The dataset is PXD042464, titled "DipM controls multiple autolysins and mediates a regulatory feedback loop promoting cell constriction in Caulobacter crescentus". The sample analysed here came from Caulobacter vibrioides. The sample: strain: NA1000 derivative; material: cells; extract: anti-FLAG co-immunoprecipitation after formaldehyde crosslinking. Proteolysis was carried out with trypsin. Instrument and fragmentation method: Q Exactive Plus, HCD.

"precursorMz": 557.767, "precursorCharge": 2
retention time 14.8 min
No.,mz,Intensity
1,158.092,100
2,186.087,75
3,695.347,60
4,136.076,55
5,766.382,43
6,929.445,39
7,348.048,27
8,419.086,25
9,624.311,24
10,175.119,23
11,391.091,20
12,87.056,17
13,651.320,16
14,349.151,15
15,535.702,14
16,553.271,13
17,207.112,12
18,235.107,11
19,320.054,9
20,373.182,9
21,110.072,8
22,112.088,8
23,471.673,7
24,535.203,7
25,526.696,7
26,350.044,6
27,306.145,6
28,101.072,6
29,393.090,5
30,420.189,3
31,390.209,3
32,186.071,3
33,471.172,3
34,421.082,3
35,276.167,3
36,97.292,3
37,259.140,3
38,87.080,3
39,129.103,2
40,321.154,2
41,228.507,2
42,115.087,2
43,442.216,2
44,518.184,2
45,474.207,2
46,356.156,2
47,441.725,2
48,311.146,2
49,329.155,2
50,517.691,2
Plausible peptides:
  [Carbamidomethyl]-GAYAAAYNTR, 0.70
Neutral mass: 1113.519 Da
Fragment matches: 175.119 y1 +R | 276.167 y2 +T | 390.209 y3 +N | 553.271 y4 +Y | 624.311 y5 +A | 695.347 y6 +A | 766.382 y7 +A | 929.445 y8 +Y | 186.087 b2 +[Carbamidomethyl]-GA | 349.151 b3 +Y | 420.189 b4 +A | 259.140 y2-NH3 | 373.182 y3-NH3 | 87.056 a1 | 158.092 a2 | 321.154 a3 | 207.112 internal-AY-CO | 235.107 internal-AY | 306.145 internal-AYA | 112.088 imm(R-NH3) | 136.076 imm(Y)